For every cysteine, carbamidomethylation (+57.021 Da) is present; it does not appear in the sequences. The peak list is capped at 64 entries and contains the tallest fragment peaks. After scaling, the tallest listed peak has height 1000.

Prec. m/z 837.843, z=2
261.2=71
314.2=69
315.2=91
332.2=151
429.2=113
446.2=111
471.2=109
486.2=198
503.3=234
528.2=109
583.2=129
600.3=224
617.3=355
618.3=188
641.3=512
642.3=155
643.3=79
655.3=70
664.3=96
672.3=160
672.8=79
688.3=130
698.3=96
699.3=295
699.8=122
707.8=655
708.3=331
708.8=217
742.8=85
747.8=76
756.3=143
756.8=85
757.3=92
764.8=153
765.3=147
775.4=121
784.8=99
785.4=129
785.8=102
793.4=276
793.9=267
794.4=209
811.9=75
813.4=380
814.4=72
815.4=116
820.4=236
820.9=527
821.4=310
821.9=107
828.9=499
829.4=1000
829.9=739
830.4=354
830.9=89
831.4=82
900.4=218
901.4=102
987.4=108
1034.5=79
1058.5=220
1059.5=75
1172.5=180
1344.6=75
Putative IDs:
* HQM(ox)DLGDSSANGNANGA - 99%
Molecular formula: C63H99N23O29S
Calculated mass: 1673.6700 Da
Share of listed intensity explained: 49%
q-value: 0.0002
Source protein: GTP-binding protein YPT31/YPT8 (YPT31, P38555)
Location: 181-197
Taxon: Saccharomyces cerevisiae
Precursor neutral mass: 1673.671 Da
Peak identities: 261.2 y3, 332.2 y4, 446.2 y5, 503.3 y6, 617.3 y7, 688.3 y8, 775.4 y9, 1034.5 y12, 528.2 b4, 641.3 b5, 698.3 b6, 813.4 b7, 900.4 b8, 987.4 b9, 1058.5 b10, 1172.5 b11, 672.3 b13^2, 707.8 b14^2, 764.8 b15^2, 793.4 b16^2, 314.2 y4-H2O, 315.2 y4-NH3, 429.2 y5-NH3, 486.2 y6-NH3, 600.3 y7-NH3, 785.4 a7, 828.9 prec-H2O^2, 618.3 y7 iso1, 642.3 b5 iso1, 814.4 b7 iso1, 901.4 b8 iso1, 1059.5 b10 iso1

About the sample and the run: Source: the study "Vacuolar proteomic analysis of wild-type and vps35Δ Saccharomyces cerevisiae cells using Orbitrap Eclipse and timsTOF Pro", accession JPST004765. Sample organism: Saccharomyces cerevisiae. Sample conditions: strain: BY4741; material: isolated vacuoles; genotype: wild type; time: stationary phase. Cleavage enzyme: trypsin. Expect fragment mass errors of up to 0.5 m/z.